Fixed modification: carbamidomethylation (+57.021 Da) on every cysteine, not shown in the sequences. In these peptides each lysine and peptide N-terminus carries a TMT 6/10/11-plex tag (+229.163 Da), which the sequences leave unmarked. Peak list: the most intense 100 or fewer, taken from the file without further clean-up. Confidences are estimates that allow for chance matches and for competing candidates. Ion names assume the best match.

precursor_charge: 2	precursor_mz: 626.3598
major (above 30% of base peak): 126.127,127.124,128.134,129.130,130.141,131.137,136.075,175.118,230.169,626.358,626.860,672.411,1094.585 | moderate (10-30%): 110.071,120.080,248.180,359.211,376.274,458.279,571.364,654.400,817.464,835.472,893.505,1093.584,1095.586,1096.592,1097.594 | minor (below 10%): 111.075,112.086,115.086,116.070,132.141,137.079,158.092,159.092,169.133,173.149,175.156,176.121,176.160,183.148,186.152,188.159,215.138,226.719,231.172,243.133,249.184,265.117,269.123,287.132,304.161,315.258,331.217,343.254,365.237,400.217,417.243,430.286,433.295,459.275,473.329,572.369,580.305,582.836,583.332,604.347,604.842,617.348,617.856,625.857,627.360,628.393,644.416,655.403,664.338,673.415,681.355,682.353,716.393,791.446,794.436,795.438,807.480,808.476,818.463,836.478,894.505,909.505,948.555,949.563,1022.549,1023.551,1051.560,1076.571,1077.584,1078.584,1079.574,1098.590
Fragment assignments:
y1 175.118
y2 304.161
y3 417.243
y4 580.305
y5 681.355
y6 794.436
y7 893.505
b1 359.211
b2 458.279
b3 571.364
b4 672.411
b5 835.472
b6 948.555
y1-NH3 158.092
y2-NH3 287.132
y3-NH3 400.217
b4-H2O 654.400
b5-H2O 817.464
a1 331.217
a2 430.286
a4 644.416
a5 807.480
precursor-H2O++ 617.348
precursor++ 626.358
LT internal 215.138
IE internal 243.133
TY internal 265.117
imm. R-NH3 112.086
imm. Y 136.075
whole tag 230.169
reporter ion 126.127
reporter ion 127.124
reporter ion 128.134
reporter ion 129.130
reporter ion 130.141
reporter ion 131.137
reporter ion M+1 132.141
imm. Y M+1 137.079
y1 M+1 176.121
whole tag M+1 231.172
b2 M+1 459.275
b3 M+1 572.369
precursor-H2O++ M+1 617.856
precursor++ M+1 626.860
precursor++ M+2 627.360
b4-H2O M+1 655.403
b4 M+1 673.415
y5 M+1 682.353
y6 M+1 795.438
a5 M+1 808.476
b5-H2O M+1 818.463
b5 M+1 836.478
y7 M+1 894.505
b6 M+1 949.563
Match: EVLTYIER
ID confidence: high, 99%
Calculated mass: 1250.7073 Da; Precursor error: -1.8 ppm; Matched intensity: 74%; Backbone bonds with an ion: 7 of 7

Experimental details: Organism(s): Arabidopsis thaliana. Experimental condition: material: whole seedlings. Protein digestion was performed with trypsin. MS/MS on Q Exactive, fragmentation by HCD.